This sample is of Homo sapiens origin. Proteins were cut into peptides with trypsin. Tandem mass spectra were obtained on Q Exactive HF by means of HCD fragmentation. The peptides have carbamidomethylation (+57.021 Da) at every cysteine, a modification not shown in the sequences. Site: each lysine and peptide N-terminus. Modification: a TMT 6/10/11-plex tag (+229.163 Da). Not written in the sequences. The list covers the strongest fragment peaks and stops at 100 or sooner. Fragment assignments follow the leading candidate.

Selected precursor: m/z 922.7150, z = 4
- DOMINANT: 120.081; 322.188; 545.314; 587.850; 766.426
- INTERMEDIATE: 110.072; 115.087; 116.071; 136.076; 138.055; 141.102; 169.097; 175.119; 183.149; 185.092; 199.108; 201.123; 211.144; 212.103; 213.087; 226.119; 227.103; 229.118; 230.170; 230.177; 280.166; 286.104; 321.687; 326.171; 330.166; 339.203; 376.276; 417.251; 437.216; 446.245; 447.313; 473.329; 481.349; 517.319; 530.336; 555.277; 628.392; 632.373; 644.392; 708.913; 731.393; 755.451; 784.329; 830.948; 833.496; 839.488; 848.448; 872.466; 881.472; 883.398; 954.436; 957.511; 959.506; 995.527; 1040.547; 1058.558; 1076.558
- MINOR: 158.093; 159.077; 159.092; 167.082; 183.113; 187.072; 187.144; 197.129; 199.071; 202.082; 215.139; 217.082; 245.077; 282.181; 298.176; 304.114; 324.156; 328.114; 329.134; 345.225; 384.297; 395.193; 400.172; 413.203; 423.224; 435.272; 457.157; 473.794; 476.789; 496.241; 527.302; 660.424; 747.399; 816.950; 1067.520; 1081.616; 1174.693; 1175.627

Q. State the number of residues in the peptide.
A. Residue count: 28.

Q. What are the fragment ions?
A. y_1 +R (175.119), y_2 +F (322.188), y_3 +D (437.216), y_6 +TMD (784.329), y_7 +V (883.398), y_8 +A (954.436), y_9 +L (1067.520), b_3 +KMD (833.496), b_3^2 (417.251), b_4^2 +L (473.794), b_5^2 +I (530.336), b_6 +D (1174.693), b_6^2 (587.850), b_7^2 +L (644.392), b_8^2 +E (708.913), b_9^2 +D (766.426), b_10^2 +E (830.948), b_11^2 +T (881.472), b_13^2 +ID (995.527), y_1-NH3 (158.093), b_11-H2O^2 (872.466), internal TID (330.166), immonium F (120.081), cleaved tag (230.170)

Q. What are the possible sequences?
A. KMDLIDLEDETIDAEVMNSLAVTMDDFR, probability 99%

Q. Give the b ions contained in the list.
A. b3, b4, b5, b6, b7, b8, b9, b10, b11 and b13.

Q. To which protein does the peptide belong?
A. Transitional endoplasmic reticulum ATPase (VCP, P55072), residues 426 to 453.

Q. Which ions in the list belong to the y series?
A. y1, y2, y3, y6, y7, y8 and y9.

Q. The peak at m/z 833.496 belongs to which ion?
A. m/z 833.496 represents b_3, namely the first 3 residues (KMD), charge 1+.